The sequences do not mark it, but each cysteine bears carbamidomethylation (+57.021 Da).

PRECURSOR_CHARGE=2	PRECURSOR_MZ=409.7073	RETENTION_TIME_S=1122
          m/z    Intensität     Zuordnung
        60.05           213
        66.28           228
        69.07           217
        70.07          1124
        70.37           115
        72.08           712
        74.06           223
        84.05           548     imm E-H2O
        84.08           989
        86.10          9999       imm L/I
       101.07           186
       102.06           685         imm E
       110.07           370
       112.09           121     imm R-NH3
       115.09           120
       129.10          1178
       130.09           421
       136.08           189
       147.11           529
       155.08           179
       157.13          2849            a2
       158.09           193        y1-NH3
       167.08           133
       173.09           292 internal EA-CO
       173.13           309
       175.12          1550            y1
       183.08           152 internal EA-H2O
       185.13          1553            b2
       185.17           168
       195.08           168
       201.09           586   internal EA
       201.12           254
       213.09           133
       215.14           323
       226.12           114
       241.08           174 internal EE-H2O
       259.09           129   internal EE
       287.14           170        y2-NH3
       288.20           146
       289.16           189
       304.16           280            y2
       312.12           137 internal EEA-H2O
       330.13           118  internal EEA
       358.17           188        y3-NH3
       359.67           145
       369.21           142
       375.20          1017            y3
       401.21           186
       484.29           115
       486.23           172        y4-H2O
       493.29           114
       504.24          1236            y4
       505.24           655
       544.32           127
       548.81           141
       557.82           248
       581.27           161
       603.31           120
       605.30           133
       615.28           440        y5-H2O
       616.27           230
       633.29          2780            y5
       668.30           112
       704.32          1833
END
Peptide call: AIEEAER with an M+1 precursor
Certainty: 90%
Competing matches: EAISEGGR - 10%
More than one sequence is compatible with the scan.
PTMs: none; Chemical formula: C33H56N10O14; Explained intensity: 65%; Bonds covered: 5 of 6; Observed mass: 817.400 Da (M+1 peak); Residues the ladder does not order: A1-I2

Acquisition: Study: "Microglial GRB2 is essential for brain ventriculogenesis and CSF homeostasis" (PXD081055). The sample was sourced from Mus musculus. Sample conditions: material: whole brain; genotype: wild type (Grb2 fl/fl control). Digest: trypsin. The mass spectrometer used was Q Exactive Plus, with HCD as the fragmentation method.